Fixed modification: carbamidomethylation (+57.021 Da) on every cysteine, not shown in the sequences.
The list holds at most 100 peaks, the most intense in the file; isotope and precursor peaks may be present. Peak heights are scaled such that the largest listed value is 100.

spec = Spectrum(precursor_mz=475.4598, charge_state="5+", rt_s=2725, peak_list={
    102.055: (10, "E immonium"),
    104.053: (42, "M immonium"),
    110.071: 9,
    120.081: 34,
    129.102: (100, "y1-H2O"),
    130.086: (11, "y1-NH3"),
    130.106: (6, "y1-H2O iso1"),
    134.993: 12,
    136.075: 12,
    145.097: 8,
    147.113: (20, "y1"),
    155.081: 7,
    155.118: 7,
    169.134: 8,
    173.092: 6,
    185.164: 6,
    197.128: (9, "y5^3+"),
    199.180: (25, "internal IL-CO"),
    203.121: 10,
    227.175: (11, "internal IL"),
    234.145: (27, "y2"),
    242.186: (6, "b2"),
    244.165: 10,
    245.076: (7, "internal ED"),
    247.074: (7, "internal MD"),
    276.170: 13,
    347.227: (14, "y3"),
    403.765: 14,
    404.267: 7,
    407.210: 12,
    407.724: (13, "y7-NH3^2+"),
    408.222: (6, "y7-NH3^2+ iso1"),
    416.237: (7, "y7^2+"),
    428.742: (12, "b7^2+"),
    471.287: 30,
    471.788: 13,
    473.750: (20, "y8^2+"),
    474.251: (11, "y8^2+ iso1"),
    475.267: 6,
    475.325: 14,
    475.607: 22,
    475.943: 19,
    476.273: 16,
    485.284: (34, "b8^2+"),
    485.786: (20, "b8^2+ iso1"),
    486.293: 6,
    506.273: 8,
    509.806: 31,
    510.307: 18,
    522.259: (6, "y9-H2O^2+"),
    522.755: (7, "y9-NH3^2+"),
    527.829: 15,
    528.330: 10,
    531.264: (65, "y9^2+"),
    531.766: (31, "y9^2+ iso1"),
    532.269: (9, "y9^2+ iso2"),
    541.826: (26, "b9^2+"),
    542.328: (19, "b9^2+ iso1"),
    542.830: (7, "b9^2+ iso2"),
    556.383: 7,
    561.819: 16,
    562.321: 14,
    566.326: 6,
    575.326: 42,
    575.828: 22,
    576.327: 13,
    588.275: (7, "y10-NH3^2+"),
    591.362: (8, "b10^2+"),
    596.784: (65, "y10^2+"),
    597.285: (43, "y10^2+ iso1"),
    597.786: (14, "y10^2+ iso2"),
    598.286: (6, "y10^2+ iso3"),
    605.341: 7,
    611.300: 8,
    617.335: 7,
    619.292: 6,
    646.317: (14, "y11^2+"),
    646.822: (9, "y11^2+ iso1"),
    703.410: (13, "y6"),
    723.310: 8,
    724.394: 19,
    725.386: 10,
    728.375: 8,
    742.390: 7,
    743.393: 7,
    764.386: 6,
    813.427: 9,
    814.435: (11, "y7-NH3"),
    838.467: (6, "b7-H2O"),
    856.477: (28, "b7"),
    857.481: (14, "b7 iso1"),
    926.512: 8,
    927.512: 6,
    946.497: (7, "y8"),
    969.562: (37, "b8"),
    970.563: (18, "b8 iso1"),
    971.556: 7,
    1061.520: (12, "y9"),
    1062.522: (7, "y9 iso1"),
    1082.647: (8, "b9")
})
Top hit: IKKLEDEILVMDDQNNKLSK
Chance of being right: 99%
Alternatives: nothing close
Mass error: +0.2 ppm
Bond coverage: 13 of 19
Source protein: Myosin-11 (MYH11, P35749)
Protein's organism: Homo sapiens
Measured neutral mass: 2372.263 Da
Stretches of unproven order: I1-K2, K3-E7, N16-K17

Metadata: Sample from Homo sapiens. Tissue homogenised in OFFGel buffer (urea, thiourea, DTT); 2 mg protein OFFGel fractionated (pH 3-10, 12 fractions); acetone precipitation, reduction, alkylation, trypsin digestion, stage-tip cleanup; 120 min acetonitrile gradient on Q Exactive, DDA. Sample conditions: run type: fraction series; material: ureter tissue; clinical group: healthy; extract: whole tissue protein extract, OFFGel isoelectric focusing prefractionation, tryptic digest; method: Q Exactive, 120 min reversed-phase gradient, DDA; fraction: OFFGel fraction 7. The digestion used trypsin. For these spectra the fragmentation method was HCD.